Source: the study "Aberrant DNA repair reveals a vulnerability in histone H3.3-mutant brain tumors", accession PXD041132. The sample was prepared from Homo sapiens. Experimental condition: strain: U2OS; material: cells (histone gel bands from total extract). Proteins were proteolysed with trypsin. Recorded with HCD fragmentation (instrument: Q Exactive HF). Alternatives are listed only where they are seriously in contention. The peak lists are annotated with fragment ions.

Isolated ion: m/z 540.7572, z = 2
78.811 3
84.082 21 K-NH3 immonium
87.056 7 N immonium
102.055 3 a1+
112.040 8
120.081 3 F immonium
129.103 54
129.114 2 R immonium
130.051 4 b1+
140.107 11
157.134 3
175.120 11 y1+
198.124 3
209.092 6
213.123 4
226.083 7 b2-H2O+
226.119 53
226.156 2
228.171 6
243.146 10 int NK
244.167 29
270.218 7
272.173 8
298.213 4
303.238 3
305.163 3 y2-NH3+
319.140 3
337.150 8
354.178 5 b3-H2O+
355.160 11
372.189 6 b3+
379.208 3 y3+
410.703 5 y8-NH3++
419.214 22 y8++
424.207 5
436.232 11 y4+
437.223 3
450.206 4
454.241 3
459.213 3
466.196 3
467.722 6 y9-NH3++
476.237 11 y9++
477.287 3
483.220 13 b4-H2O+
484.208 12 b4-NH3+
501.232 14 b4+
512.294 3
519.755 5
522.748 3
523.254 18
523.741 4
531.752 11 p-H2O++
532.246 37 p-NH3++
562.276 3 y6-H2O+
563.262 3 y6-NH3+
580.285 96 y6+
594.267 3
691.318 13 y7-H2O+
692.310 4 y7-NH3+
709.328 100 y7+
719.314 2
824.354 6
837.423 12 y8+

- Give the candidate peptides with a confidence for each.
  1. [Acetyl]-SNKEGSGGFR (firm, 99%)

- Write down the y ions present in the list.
  y1, y3, y4, y6, y7, y8 and y9.

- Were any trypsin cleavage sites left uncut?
  1 left uncut: after K3.

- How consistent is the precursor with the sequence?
  Error in ppm: +0.2 (calculated m/z 540.7571).

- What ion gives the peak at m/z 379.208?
  m/z 379.208 represents y3+, namely the last 3 residues (GFR), charge 1+.